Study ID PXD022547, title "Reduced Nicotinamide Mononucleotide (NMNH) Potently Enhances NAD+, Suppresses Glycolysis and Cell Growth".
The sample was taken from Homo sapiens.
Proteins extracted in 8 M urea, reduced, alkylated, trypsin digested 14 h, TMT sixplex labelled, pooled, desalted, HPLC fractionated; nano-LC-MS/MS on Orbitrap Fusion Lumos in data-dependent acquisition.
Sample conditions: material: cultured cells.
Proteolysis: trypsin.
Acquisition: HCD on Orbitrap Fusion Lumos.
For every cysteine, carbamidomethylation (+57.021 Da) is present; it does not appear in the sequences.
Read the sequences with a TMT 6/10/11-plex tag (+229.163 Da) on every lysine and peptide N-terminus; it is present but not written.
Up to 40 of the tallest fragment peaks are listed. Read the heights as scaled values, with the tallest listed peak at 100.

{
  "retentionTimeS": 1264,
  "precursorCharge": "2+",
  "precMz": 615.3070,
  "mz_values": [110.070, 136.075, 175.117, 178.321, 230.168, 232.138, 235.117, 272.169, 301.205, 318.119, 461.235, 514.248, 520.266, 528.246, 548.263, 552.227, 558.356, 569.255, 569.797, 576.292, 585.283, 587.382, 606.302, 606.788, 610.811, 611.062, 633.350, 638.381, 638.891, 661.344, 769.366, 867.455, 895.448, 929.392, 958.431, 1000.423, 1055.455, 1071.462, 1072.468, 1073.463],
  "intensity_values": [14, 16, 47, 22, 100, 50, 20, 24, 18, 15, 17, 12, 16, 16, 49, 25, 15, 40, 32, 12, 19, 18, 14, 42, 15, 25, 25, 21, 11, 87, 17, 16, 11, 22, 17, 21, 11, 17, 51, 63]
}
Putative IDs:
* ACSLPHCR - 0.99
Modified residues: only the fixed ones; Molecular formula: C47[13C]4H85N16[15N]O14S2; Precursor mass error: -1.1 ppm; Explained intensity: 56%; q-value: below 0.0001; Taxon: Homo sapiens; Neutral mass: 1228.599 Da; Residues the ladder does not order: P5-H6
Peak annotations:
immonium H	110.07
y1	175.12
intact tag	230.17
PH internal	235.12
b1	301.21
y2-NH3	318.12
b2	461.24
a3	520.27
b7 2+	528.25
b3	548.26
y4-NH3	552.23
y4	569.26
prec-H2O 2+	606.30
prec-NH3 2+	606.79
a4	633.35
b4	661.34
y6	769.37
a6	867.46
b6	895.45
y7	929.39